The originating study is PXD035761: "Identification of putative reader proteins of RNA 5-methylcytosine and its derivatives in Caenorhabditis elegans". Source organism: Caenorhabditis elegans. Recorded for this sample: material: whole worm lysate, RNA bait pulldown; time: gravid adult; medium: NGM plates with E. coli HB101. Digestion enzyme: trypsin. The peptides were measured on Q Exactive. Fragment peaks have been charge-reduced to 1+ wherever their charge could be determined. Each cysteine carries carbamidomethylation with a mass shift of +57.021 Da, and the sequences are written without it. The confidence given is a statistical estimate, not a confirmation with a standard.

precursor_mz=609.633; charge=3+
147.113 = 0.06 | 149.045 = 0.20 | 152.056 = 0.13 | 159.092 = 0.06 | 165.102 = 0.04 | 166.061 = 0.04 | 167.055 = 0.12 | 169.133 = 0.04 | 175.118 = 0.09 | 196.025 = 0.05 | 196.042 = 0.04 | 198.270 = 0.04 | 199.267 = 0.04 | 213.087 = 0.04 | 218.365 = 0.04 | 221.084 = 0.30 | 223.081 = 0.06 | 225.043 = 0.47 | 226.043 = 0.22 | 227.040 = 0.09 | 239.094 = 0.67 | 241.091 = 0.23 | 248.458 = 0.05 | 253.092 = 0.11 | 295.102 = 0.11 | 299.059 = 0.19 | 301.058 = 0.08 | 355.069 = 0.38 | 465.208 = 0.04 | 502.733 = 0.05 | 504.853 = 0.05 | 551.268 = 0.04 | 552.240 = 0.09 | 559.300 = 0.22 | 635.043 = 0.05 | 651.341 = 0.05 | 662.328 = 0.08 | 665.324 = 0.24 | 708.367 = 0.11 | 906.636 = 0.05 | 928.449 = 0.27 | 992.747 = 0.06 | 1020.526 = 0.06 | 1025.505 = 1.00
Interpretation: HN[Deamidated]IDAIHPGYGFLSER [0.98]
Bonds covered: 8 of 15 | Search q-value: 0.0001 | Protein: Pyruvate carboxylase 1 (pyc-1, O17732) | Precursor neutral mass: 1825.877 Da | Residues the ladder does not order: H1-N2, I3-A5, G9-Y10, F12-E15
Peaks accounted for:
m/z 175.118: y1+
m/z 253.092: b2+
m/z 552.240: b5+
m/z 651.341: y5+
m/z 665.324: b6+
m/z 708.367: y6+
m/z 928.449: y8+
m/z 1025.505: y9+